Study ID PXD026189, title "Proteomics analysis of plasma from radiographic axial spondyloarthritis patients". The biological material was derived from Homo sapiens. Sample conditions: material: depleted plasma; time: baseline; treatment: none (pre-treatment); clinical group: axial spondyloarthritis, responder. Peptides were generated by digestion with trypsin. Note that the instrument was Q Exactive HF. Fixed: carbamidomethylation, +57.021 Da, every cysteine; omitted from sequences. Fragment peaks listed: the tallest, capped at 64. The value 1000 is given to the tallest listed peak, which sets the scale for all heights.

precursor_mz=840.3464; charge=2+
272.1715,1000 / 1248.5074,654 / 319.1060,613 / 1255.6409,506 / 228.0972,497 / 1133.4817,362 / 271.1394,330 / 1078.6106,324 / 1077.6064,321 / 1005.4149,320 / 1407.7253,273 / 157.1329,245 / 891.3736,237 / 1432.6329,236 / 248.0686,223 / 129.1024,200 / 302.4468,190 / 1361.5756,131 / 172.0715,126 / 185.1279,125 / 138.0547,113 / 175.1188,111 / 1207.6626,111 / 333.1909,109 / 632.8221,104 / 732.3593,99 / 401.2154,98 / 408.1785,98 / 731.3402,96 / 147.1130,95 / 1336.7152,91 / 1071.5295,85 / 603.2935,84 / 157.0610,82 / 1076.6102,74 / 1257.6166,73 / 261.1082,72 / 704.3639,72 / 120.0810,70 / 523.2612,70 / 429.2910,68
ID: SCALDQNCQW[Oxidation]EPR, probability 0.90
Backbone bonds with an ion: 11 of 12 | Source protein: Attractin (ATRN, O75882) | Residues: 764-776 | Protein's organism: Homo sapiens
Fragment annotation:
272.1715,1000 [y2] / 1248.5074,654 [y9] / 319.1060,613 [b3] / 1255.6409,506 [unassigned] / 228.0972,497 [unassigned] / 1133.4817,362 [y8] / 271.1394,330 [unassigned] / 1078.6106,324 [unassigned] / 1077.6064,321 [unassigned] / 1005.4149,320 [y7] / 1407.7253,273 [unassigned] / 157.1329,245 [internal AL-CO] / 891.3736,237 [y6] / 1432.6329,236 [y11] / 248.0686,223 [b2] / 129.1024,200 [unassigned] / 302.4468,190 [unassigned] / 1361.5756,131 [y10] / 172.0715,126 [unassigned] / 185.1279,125 [internal AL] / 138.0547,113 [unassigned] / 175.1188,111 [y1] / 1207.6626,111 [unassigned] / 333.1909,109 [unassigned] / 632.8221,104 [unassigned] / 732.3593,99 [unassigned] / 401.2154,98 [y3] / 408.1785,98 [unassigned] / 731.3402,96 [y5] / 147.1130,95 [unassigned] / 1336.7152,91 [unassigned] / 1071.5295,85 [unassigned] / 603.2935,84 [y4] / 157.0610,82 [unassigned] / 1076.6102,74 [unassigned] / 1257.6166,73 [unassigned] / 261.1082,72 [unassigned] / 704.3639,72 [unassigned] / 120.0810,70 [unassigned] / 523.2612,70 [unassigned] / 429.2910,68 [unassigned]